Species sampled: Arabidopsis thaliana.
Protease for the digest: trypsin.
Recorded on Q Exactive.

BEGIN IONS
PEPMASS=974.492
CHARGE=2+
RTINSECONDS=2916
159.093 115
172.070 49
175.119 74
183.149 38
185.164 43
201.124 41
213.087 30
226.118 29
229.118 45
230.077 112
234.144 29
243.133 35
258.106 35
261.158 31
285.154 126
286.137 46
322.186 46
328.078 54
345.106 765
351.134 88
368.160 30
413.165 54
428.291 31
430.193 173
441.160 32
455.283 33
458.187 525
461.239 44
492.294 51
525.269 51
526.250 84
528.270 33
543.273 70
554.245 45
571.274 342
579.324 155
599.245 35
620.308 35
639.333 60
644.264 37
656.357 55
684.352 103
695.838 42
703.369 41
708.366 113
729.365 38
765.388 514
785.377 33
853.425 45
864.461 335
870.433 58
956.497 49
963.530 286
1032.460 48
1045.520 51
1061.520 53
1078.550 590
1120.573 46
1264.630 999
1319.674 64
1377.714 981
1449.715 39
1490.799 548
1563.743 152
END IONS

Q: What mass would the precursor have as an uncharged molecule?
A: Take the m/z, subtract 1.00728, multiply what remains by 2, and you get 1946.969 Da.

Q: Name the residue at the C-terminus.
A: Arginine [R].

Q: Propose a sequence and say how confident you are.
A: DNDIILWDVVGESGLFR
Confidence in the match: 0.99
Other possibilities: -

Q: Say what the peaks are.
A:
* 175.12 = y1
* 322.19 = y2
* 492.29 = y4
* 579.32 = y5
* 708.37 = y6
* 765.39 = y7
* 864.46 = y8
* 963.53 = y9
* 1078.55 = y10
* 1264.63 = y11
* 1377.71 = y12
* 1490.80 = y13
* 230.08 = b2
* 345.11 = b3
* 458.19 = b4
* 571.27 = b5
* 684.35 = b6
* 870.43 = b7
* 1061.52 = y10-NH3
* 328.08 = b3-NH3
* 441.16 = b4-NH3
* 554.25 = b5-NH3
* 430.19 = a4
* 543.27 = a5
* 656.36 = a6
* 201.12 = internal DI-CO
* 229.12 = internal DI
* 261.16 = internal LF
* 455.28 = internal DIIL
* 159.09 = immonium W

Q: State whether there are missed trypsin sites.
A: No missed cleavages.

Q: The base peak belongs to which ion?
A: Assignment for m/z 1264.630: y11, i.e. the last 11 residues (WDVVGESGLFR), charge 1+.

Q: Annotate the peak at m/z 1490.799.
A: The annotation at m/z 1490.799 is y13, which stands for the last 13 residues (ILWDVVGESGLFR), charge 1+.